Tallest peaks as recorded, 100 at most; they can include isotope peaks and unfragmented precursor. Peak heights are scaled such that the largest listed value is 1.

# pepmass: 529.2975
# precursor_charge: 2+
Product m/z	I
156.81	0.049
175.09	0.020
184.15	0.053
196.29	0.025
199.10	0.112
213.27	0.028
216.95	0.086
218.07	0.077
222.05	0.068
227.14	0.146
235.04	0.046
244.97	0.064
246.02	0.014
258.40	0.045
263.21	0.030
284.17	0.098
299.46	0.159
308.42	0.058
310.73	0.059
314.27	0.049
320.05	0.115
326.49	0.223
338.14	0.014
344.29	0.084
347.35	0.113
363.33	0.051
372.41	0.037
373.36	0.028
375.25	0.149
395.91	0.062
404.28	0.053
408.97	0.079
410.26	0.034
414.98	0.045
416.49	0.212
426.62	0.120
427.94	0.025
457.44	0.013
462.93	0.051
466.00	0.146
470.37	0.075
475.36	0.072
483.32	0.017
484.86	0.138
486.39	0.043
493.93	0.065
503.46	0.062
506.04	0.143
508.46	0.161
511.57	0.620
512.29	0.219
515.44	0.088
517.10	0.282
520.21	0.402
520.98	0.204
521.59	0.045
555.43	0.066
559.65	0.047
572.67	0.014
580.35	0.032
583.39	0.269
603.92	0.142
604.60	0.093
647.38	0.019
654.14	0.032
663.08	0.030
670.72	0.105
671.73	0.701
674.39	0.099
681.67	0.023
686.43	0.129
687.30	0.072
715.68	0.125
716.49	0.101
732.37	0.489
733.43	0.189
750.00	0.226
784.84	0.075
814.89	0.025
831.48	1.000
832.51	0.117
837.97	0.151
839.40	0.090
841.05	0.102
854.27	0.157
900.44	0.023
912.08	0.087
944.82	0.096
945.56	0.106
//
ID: LLVQEQEAK
Estimated probability: 99%
Mass error: -1.0 ppm | Intensity explained: 28% | Bond coverage: 4 of 8 | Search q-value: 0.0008 | Measured neutral mass: 1056.580 Da
Assigned peaks:
227.14  b2
347.35  y3
416.49  y7^2+
475.36  y4
520.21  p-18^2+
583.39  b5
732.37  y6
733.43  y6 iso1
831.48  y7
832.51  y7 iso1

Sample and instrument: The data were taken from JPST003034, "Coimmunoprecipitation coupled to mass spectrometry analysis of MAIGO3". The sample material stems from Arabidopsis thaliana. Peptides were generated by digestion with trypsin. Spectrometer: LTQ Orbitrap. Fragment tolerance: 0.5 m/z.